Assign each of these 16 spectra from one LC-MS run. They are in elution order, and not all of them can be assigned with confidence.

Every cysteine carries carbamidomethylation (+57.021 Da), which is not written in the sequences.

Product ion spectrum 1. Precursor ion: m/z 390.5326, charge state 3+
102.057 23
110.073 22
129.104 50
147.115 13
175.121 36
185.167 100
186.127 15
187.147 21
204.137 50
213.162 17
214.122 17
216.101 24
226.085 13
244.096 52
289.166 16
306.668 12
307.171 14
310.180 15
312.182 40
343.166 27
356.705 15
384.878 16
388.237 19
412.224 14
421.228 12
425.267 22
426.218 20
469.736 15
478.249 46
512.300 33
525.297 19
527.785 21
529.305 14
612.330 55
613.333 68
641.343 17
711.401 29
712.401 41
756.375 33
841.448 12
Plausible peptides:
  EEAKERDHR [90%]
Mods: none
Calculated mass: 1168.5585 Da
Matched intensity: 11%
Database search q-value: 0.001
Order not shown by the fragments: E1-D7
Matched peaks: 175.121 y1; 312.182 y2; 102.057 a1; 110.073 immonium H

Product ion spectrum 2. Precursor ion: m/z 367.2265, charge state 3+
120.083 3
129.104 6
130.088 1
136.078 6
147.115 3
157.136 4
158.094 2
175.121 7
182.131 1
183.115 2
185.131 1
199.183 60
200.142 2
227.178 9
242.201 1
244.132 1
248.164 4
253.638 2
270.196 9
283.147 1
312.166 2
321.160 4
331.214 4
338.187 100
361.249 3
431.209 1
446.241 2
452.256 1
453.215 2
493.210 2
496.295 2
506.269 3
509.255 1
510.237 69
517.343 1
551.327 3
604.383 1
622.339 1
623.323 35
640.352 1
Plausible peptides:
  RLPESGVITK [99%]
Mods: none
Calculated mass: 1098.6397 Da
Matched intensity: 21%
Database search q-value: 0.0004
Order not shown by the fragments: R1-L2, P3-E4
Matched peaks: 147.115 y1; 248.164 y2; 361.249 y3; 517.343 y5; 270.196 b2; 496.295 b4; 640.352 b6; 129.104 y1-H2O; 130.088 y1-NH3; 175.121 b3-H2O++; 622.339 b6-H2O; 623.323 b6-NH3; 312.166 b6-NH3++; 242.201 a2

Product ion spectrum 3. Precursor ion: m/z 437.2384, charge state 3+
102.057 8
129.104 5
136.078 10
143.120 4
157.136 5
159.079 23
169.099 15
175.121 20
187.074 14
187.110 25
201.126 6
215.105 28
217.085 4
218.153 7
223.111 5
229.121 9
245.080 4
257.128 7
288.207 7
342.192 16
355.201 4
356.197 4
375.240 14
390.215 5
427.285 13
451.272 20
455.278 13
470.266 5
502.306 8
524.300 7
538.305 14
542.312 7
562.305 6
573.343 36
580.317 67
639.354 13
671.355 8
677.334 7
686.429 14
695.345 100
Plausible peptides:
  RGAGISETYTVR [99%]
Mods: none
Calculated mass: 1308.6786 Da
Matched intensity: 24%
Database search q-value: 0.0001
Order not shown by the fragments: R1-G4, T10-V11
Matched peaks: 175.121 y1; 375.240 y3; 538.305 y4; 639.354 y5; 342.192 b4; 455.278 b5; 542.312 b6; 671.355 b7; 524.300 b6-H2O; 427.285 a5; 102.057 immonium E; 136.078 immonium Y

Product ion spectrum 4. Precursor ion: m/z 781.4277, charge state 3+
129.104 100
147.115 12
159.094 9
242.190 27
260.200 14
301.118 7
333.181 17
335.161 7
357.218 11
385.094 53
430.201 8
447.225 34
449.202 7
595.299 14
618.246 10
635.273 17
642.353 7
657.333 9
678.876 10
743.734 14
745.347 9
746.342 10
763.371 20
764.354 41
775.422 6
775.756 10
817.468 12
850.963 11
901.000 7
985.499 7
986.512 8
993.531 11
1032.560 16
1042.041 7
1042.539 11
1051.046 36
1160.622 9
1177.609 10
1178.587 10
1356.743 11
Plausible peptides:
  LKDGEVSKEPVQSQSGYHIIK [99%]
Mods: none
Calculated mass: 2341.2278 Da
Matched intensity: 54%
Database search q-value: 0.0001
Order not shown by the fragments: G4-V6, S7-E9, P10-V11, S13-Q14, S15-H18
Matched peaks: 147.115 y1; 260.200 y2; 817.468 y7; 1032.560 y9; 1160.622 y10; 1356.743 y12; 678.876 y12++; 850.963 y15++; 993.531 y18++; 1051.046 y19++; 743.734 y20+++; 242.190 b2; 357.218 b3; 642.353 b6; 985.499 b18++; 1042.041 b19++; 129.104 y1-H2O; 1042.539 y19-NH3++; 775.422 prec-H2O+++; 775.756 prec-NH3+++; 430.201 int KDGE

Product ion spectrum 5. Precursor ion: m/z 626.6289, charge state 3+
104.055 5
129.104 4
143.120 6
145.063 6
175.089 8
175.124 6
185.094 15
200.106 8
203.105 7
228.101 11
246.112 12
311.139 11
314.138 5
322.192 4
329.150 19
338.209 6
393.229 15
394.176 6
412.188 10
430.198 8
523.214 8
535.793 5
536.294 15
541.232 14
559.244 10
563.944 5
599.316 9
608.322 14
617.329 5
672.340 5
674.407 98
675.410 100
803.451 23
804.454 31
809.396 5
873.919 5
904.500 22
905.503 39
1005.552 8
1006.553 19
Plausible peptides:
  MEDAERDVLYHGWEK [60%]
  something else [40%]
Matched peaks: 809.396 y13++; 873.919 y14++; 104.055 immonium M

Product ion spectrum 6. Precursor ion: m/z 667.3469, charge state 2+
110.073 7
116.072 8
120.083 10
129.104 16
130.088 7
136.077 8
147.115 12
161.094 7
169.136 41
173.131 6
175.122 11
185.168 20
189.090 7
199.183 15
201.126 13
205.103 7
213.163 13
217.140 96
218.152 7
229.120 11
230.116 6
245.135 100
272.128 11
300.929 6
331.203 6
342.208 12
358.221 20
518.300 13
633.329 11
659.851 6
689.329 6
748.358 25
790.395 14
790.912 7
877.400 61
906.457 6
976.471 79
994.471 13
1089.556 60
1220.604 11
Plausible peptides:
  IMIVEDDETIR [99%]
Mods: none
Calculated mass: 1332.6595 Da
Matched intensity: 70%
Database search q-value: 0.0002
Order not shown by the fragments: E8-I10
Matched peaks: 175.122 y1; 518.300 y4; 633.329 y5; 748.358 y6; 877.400 y7; 976.471 y8; 1089.556 y9; 1220.604 y10; 245.135 b2; 358.221 b3; 217.140 a2; 185.168 int IV-CO; 201.126 int VE-CO; 213.163 int IV; 229.120 int VE; 342.208 int IVE

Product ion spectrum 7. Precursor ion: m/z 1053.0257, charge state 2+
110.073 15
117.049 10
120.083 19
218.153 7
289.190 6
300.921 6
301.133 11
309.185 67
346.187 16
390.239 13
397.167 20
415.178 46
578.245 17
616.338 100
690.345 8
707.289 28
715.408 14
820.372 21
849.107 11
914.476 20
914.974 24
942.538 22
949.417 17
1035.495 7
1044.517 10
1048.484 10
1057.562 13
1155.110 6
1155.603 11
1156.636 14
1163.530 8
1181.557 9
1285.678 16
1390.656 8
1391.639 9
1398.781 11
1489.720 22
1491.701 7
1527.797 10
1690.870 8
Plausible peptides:
  NYHYEIEVDGGIVPETAAK [99%]
Mods: none
Calculated mass: 2104.0113 Da
Matched intensity: 72%
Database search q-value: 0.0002
Order not shown by the fragments: N1-Y2, G10-I12, P14-E15, A18-K19
Matched peaks: 218.153 y2; 289.190 y3; 390.239 y4; 616.338 y6; 715.408 y7; 942.538 y10; 1057.562 y11; 1156.636 y12; 1285.678 y13; 1398.781 y14; 1527.797 y15; 1690.870 y16; 914.476 y17++; 415.178 b3; 578.245 b4; 707.289 b5; 820.372 b6; 949.417 b7; 1048.484 b8; 1390.656 b12; 1489.720 b13; 397.167 b3-H2O; 1044.517 prec-NH3++; 301.133 int YH; 110.073 immonium H; 914.974 y17++ isotope

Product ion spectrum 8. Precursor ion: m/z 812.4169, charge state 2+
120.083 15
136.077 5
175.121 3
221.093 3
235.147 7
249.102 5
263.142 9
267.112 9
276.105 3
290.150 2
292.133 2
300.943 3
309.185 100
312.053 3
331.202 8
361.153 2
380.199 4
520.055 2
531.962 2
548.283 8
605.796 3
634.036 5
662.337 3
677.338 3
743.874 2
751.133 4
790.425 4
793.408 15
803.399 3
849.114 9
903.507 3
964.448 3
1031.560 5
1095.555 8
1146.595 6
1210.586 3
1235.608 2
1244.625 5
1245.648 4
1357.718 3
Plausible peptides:
  YGASVDGAIIMGTSGPK [90%]
Mods: none
Calculated mass: 1622.7974 Da
Matched intensity: 14%
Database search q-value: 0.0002
Order not shown by the fragments: Y1-G2, G7-A8, M11-K17
Matched peaks: 677.338 y7; 790.425 y8; 903.507 y9; 1031.560 y11; 1146.595 y12; 1245.648 y13; 221.093 b2; 292.133 b3; 361.153 b4-H2O; 803.399 prec-H2O++; 136.077 immonium Y

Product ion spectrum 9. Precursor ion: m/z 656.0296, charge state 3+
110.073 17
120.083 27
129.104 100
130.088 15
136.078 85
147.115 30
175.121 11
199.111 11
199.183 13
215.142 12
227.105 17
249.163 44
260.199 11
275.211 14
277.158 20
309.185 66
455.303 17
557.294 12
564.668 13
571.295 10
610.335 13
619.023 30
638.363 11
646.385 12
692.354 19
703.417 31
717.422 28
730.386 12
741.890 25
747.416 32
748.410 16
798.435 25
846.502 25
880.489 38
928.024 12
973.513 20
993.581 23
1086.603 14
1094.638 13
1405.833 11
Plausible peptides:
  KYLLDNPELYAEIEKK [90%]
Mods: none
Calculated mass: 1965.0459 Da
Matched intensity: 46%
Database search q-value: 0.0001
Order not shown by the fragments: K1-N6, P7-E8, E12-E14
Matched peaks: 147.115 y1; 275.211 y2; 646.385 y5; 717.422 y6; 880.489 y7; 993.581 y8; 610.335 y10++; 747.416 b6; 973.513 b8; 1086.603 b9; 129.104 y1-H2O; 130.088 y1-NH3; 730.386 b6-NH3; 136.078 immonium Y

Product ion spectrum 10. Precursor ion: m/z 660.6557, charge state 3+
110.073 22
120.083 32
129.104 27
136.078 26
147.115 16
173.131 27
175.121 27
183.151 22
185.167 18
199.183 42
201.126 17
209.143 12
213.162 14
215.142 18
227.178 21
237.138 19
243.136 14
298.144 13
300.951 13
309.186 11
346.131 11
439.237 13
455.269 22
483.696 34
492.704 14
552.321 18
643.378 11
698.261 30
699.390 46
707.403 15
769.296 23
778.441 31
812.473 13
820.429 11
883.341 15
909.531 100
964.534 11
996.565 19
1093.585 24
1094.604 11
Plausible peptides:
  HVDACDANTSPIFLTYR [99%]
Mods: only the fixed ones
Calculated mass: 1978.9207 Da
Matched intensity: 57%
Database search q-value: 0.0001
Order not shown by the fragments: H1-V2, D3-D6, T15-Y16
Matched peaks: 175.121 y1; 439.237 y3; 552.321 y4; 699.390 y5; 812.473 y6; 909.531 y7; 455.269 y7++; 996.565 y8; 237.138 b2; 698.261 b6; 769.296 b7; 883.341 b8; 492.704 b9++; 483.696 b9-H2O++; 209.143 a2; 215.142 int LT; 110.073 immonium H; 120.083 immonium F; 136.078 immonium Y

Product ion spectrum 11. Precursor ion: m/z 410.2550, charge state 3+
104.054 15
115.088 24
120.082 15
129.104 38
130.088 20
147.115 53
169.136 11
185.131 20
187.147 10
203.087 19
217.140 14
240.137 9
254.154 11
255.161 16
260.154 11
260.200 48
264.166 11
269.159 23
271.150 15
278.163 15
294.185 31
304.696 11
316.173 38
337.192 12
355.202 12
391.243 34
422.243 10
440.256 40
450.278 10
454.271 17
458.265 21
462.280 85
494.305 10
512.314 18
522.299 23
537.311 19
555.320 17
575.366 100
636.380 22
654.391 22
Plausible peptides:
  EKLSPVLAMIK [99%]
Mods: none
Calculated mass: 1227.7261 Da
Matched intensity: 69%
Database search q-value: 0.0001
Order not shown by the fragments: E1-S4
Matched peaks: 147.115 y1; 260.200 y2; 391.243 y3; 462.280 y4; 575.366 y5; 458.265 b4; 555.320 b5; 278.163 b5++; 654.391 b6; 129.104 y1-H2O; 130.088 y1-NH3; 240.137 b2-H2O; 440.256 b4-H2O; 537.311 b5-H2O; 269.159 b5-H2O++; 636.380 b6-H2O; 185.131 int LA; 203.087 int AM; 316.173 int LAM; 104.054 immonium M

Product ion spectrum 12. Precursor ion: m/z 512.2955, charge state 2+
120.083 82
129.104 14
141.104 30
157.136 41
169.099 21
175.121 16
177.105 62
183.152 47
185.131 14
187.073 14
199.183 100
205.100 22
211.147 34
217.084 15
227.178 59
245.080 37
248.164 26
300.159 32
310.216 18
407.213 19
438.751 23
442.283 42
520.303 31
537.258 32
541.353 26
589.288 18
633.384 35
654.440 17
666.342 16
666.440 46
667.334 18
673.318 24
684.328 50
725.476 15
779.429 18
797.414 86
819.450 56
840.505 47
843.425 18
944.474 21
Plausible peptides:
  LLLFSSDTK [99%]
Mods: none
Calculated mass: 1022.5648 Da
Matched intensity: 34%
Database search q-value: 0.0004
Order not shown by the fragments: S5-D7, T8-K9
Matched peaks: 248.164 y2; 537.258 y5; 684.328 y6; 797.414 y7; 227.178 b2; 129.104 y1-H2O; 199.183 a2; 120.083 immonium F
Apparently also in the isolation window: AIDALVPIGR [z=2] - 175.121 y1; 185.131 b2; 300.159 b3; 442.283 y4; 541.353 y5; 654.440 y6; 725.476 y7; 840.505 y8

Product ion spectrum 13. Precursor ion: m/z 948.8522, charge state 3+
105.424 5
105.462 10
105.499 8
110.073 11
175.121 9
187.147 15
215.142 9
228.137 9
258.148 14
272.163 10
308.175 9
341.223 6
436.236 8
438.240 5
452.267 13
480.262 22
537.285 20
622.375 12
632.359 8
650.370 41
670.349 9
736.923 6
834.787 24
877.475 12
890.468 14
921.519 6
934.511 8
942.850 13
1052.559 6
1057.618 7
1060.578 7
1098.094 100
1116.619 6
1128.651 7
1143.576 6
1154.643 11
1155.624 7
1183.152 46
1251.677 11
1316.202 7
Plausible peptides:
  TLGAHGIPSYVFESLRPTPELSFAVR [90%]
Mods: none
Calculated mass: 2843.4970 Da
Matched intensity: 69%
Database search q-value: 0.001
Order not shown by the fragments: T1-L2, P8-E13, S14-R16, P17-V25
Matched peaks: 175.121 y1; 1116.619 y10; 736.923 y13++; 1098.094 y19++; 1154.643 y20++; 1183.152 y21++; 1251.677 y22++; 877.475 y24+++; 215.142 b2; 272.163 b3; 480.262 b5; 537.285 b6; 650.370 b7; 632.359 b7-H2O; 187.147 a2; 452.267 a5; 622.375 a7; 942.850 prec-H2O+++; 308.175 int HGI; 110.073 immonium H
Apparently also in the isolation window: SGLLNDNMMLEQLYQK [z=2] - 258.148 b3; 438.240 y3; 921.519 y7; 1052.559 y8

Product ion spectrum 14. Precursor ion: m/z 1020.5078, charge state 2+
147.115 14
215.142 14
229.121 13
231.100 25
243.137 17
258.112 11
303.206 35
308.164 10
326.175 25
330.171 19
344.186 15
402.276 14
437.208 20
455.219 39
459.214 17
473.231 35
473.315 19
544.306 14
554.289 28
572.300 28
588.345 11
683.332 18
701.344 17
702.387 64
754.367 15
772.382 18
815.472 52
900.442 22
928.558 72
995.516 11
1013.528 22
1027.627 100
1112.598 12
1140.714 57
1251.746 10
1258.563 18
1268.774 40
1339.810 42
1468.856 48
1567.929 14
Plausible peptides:
  EQLLNAIWNFDYAGETR [60%]
  something else [40%]
Matched peaks: 1258.563 y10; 258.112 b2

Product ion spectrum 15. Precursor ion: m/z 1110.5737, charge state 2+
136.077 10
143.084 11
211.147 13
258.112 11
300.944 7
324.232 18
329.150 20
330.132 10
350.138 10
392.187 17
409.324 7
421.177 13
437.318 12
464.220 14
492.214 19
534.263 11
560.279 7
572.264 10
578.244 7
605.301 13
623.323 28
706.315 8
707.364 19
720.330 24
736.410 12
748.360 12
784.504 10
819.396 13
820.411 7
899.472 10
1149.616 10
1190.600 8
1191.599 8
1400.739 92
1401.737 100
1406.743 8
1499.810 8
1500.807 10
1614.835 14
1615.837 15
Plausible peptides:
  AAADYLDVPLYQYLGGFNTK at M+1 [90%]
Mods: none
Calculated mass: 2218.0946 Da
Matched intensity: 75%
Order not shown by the fragments: A3-D4, P9-L10, Y11-Q12, G15-K20
Matched peaks: 623.323 y6; 736.410 y7; 899.472 y8; 1190.600 y10; 1400.739 y12; 1499.810 y13; 1614.835 y14; 143.084 b2; 329.150 b4; 492.214 b5; 605.301 b6; 720.330 b7; 819.396 b8; 464.220 a5; 211.147 int PL; 258.112 int AAD; 350.138 int ADY; 392.187 int DYL; 421.177 int AADY; 136.077 immonium Y; 1191.599 y10 isotope; 1401.737 y12 isotope; 1500.807 y13 isotope; 1615.837 y14 isotope

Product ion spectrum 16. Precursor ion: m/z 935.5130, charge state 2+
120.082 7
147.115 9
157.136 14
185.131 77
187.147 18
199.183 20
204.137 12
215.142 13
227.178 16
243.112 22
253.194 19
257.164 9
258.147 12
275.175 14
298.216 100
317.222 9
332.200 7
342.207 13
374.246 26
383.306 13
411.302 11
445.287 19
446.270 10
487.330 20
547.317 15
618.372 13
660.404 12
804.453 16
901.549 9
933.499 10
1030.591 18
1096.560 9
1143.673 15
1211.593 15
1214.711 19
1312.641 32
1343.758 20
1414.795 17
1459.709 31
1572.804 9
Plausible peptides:
  IALLFTDYEWMLVQK [90%]
Mods: none
Calculated mass: 1868.9746 Da
Matched intensity: 67%
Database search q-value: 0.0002
Order not shown by the fragments: I1-A2
Matched peaks: 147.115 y1; 275.175 y2; 374.246 y3; 487.330 y4; 618.372 y5; 804.453 y6; 933.499 y7; 1096.560 y8; 1211.593 y9; 1312.641 y10; 1459.709 y11; 1572.804 y12; 185.131 b2; 298.216 b3; 411.302 b4; 257.164 y2-H2O; 258.147 y2-NH3; 157.136 a2; 383.306 a4; 199.183 int LL-CO; 227.178 int LL; 445.287 int ALLF; 120.082 immonium F
Apparently also in the isolation window: TLNQAEALEQILTELGK [z=2] - 204.137 y2; 215.142 b2; 317.222 y3; 446.270 y4; 547.317 y5; 660.404 y6; 901.549 y8; 1030.591 y9; 1143.673 y10; 1214.711 y11; 1343.758 y12; 1414.795 y13

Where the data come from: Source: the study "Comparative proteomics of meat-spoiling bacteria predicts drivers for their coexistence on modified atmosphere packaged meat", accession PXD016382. Sample details: material: bacterial cells; medium: meat simulation medium; time: exponential growth phase. Digested with trypsin. MS instrument: Q Exactive HF-X | fragmentation: HCD.